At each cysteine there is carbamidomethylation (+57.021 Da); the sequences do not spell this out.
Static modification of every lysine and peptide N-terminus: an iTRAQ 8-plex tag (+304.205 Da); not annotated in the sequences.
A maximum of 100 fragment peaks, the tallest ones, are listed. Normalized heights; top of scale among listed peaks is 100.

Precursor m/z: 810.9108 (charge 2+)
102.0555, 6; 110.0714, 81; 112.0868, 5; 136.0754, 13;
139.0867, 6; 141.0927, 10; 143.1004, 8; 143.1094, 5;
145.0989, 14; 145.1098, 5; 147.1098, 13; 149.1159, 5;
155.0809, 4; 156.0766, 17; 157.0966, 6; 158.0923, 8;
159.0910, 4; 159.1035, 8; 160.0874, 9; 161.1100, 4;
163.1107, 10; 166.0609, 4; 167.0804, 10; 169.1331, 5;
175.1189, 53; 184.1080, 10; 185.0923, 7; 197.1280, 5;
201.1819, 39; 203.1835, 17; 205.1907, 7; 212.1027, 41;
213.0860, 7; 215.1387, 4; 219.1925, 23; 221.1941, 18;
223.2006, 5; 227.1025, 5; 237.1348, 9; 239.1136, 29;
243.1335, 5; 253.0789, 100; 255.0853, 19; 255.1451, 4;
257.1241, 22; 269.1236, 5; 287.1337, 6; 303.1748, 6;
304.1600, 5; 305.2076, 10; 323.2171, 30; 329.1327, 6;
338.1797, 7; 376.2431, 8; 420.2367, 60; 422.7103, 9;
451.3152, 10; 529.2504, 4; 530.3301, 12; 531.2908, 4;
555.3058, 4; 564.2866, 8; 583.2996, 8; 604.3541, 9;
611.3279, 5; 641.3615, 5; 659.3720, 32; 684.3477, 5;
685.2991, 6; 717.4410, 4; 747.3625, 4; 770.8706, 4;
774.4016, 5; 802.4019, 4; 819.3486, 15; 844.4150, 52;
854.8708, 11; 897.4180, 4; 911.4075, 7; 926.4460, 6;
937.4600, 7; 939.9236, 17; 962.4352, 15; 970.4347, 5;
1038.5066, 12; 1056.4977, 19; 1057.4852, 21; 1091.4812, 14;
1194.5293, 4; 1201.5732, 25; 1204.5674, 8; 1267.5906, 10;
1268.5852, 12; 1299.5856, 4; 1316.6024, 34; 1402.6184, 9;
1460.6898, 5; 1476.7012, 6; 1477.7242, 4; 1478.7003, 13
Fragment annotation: [(175.1189, "y1"), (304.1600, "y2"), (530.3301, "y4"), (659.3720, "y5"), (774.4016, "y6"), (937.4600, "y7"), (1038.5066, "y8"), (1201.5732, "y9"), (420.2367, "b1"), (583.2996, "b2"), (684.3477, "b3"), (962.4352, "b5"), (1091.4812, "b6"), (1204.5674, "b7"), (158.0923, "y1-NH3"), (287.1337, "y2-NH3"), (641.3615, "y5-H2O"), (555.3058, "a2"), (802.4019, "precursor-NH3²⁺"), (102.0555, "immonium E"), (112.0868, "immonium R-NH3"), (136.0754, "immonium Y")]
Best candidate: DYTYDELLER (high)
PTMs: only the fixed ones
Formula: C65[13C]7H109N16[15N]O25
Monoisotopic mass: 1619.7986 Da
Error: +5.2 ppm
Explained intensity: 24%
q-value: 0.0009
Protein match: Eukaryotic translation initiation factor 2 subunit 2 (C7M84_001267, A0A3R7MF11)
Location: 162-171
Species: Penaeus vannamei
Residues the ladder does not order: none

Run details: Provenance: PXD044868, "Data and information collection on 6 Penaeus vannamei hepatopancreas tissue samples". organism=Penaeus vannamei. Conditions of this sample: material: hepatopancreas; treatment: white spot syndrome virus infection; time: 12 h post infection. Proteins were cut into peptides with trypsin. Data acquired on Q Exactive HF.